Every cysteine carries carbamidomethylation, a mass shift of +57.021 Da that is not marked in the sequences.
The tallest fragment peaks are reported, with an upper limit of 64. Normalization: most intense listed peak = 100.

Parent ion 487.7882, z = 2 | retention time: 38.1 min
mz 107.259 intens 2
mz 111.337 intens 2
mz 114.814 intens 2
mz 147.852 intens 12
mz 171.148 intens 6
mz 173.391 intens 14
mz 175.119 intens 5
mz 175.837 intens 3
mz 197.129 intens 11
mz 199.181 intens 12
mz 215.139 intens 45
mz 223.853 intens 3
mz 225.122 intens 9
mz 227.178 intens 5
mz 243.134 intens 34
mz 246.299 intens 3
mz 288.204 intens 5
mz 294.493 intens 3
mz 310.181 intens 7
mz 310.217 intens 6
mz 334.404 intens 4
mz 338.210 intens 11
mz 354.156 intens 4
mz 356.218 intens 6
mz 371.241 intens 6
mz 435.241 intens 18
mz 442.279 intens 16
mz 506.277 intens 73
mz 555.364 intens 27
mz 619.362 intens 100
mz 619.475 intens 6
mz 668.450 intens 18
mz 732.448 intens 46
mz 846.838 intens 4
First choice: ELILAM[Oxidation]LR [0.99]
Modifications: oxidation on M6
Error: -1.2 ppm
Cleavages seen: 6 of 7
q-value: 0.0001
Neutral mass: 973.562 Da
Peak labels: 175.119 -> y1, 288.204 -> y2, 435.241 -> y3, 506.277 -> y4, 619.362 -> y5, 310.181 -> y5++, 732.448 -> y6, 243.134 -> b2, 356.218 -> b3, 371.241 -> y3-CH4SO, 442.279 -> y4-CH4SO, 555.364 -> y5-CH4SO, 668.450 -> y6-CH4SO, 225.122 -> b2-H2O, 338.210 -> b3-H2O, 215.139 -> a2, 199.181 -> internal LI-CO, 227.178 -> internal LI

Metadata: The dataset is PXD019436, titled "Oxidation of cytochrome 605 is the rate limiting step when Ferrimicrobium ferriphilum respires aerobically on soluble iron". The specimen is from Ferrimicrobium acidiphilum DSM 19497. Recorded for this sample: run type: fraction series; strain: DSM 19497; material: cells; fraction: basic reverse phase fraction 02. Enzymatic digestion was performed using trypsin. The measurements used Orbitrap Fusion as the mass spectrometer and HCD for fragmentation.